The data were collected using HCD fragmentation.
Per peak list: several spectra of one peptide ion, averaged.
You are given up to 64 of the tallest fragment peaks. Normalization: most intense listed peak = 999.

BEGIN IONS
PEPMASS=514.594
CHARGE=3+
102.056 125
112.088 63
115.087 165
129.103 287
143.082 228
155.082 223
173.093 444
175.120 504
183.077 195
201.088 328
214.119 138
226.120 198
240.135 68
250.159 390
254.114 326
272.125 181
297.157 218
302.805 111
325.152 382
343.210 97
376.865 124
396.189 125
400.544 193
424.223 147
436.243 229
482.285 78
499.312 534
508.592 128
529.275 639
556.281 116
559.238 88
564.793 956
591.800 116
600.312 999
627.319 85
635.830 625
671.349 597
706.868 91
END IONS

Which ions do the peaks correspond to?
[(175.12, "y1 +R"), (499.31, "y4 +APR"), (250.16, "y4 2+"), (436.24, "y7 2+ +KED"), (529.28, "y9 2+ +GE"), (564.79, "y10 2+ +A"), (600.31, "y11 2+ +A"), (635.83, "y12 2+ +A"), (424.22, "y12 3+"), (671.35, "y13 2+ +A"), (706.87, "y14 2+ +A"), (201.09, "b2 +EA"), (272.13, "b3 +A"), (482.29, "y4-NH3"), (556.28, "y10-NH3 2+"), (591.80, "y11-NH3 2+"), (627.32, "y12-NH3 2+"), (183.08, "b2-H2O"), (254.11, "b3-H2O"), (325.15, "b4-H2O"), (396.19, "b5-H2O"), (102.06, "a1"), (173.09, "a2"), (508.59, "precursor-H2O 3+"), (115.09, "internal-AA-CO"), (143.08, "internal-AA"), (214.12, "internal-AAA"), (112.09, "imm(R-NH3)")]

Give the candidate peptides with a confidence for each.
EAAAAAGEKEDAPRR
Conf.: 99%